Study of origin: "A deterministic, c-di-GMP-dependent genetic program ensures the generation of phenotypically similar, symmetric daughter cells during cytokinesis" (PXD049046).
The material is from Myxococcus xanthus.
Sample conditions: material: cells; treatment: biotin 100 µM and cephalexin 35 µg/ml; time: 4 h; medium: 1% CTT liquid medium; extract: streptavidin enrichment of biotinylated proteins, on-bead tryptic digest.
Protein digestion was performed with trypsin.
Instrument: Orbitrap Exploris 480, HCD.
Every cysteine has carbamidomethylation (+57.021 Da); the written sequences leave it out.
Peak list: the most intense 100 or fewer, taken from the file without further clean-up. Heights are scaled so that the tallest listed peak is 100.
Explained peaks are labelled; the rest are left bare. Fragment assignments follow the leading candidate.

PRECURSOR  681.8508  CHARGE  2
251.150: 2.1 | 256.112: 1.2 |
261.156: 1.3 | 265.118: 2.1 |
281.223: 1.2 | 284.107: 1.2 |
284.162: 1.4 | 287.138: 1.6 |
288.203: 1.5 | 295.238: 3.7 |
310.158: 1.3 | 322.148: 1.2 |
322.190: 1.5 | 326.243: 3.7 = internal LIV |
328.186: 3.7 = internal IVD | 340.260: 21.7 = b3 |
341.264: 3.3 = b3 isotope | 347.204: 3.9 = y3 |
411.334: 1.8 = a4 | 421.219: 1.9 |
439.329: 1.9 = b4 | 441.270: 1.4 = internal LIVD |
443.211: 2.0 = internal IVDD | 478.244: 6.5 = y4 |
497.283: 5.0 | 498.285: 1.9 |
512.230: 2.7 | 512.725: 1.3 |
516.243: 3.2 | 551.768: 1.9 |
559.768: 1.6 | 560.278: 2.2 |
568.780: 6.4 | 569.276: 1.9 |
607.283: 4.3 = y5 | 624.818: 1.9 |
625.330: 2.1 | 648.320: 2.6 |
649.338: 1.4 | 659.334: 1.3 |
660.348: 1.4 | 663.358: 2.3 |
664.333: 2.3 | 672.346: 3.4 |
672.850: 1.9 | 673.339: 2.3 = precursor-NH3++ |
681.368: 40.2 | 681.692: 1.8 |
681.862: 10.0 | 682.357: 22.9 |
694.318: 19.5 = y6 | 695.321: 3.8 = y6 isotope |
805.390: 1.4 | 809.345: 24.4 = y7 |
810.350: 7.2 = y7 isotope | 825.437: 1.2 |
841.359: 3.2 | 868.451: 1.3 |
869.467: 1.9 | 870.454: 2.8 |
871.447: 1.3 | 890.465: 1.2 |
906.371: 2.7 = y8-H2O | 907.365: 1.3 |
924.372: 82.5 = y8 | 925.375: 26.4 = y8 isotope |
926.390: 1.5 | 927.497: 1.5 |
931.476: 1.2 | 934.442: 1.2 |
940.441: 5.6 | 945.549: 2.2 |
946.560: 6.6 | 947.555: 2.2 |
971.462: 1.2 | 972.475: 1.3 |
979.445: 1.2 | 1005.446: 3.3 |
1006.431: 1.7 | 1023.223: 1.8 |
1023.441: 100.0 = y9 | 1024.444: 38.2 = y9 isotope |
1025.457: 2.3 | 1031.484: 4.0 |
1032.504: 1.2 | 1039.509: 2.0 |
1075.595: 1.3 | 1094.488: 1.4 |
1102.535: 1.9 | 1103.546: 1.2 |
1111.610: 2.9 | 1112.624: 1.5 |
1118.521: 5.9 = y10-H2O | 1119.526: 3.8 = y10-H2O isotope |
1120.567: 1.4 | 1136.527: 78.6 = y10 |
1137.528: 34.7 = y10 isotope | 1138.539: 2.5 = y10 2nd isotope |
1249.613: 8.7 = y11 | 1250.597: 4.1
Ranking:
1) ILIVDDSEMTAR [firm]
Modified residues: none
Molecular formula: C57H99N15O21S
Calculated monoisotopic mass: 1361.6861 Da
Mass error: +0.7 ppm
Explained intensity: 69%
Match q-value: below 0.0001
Order not shown by the fragments: T10-R12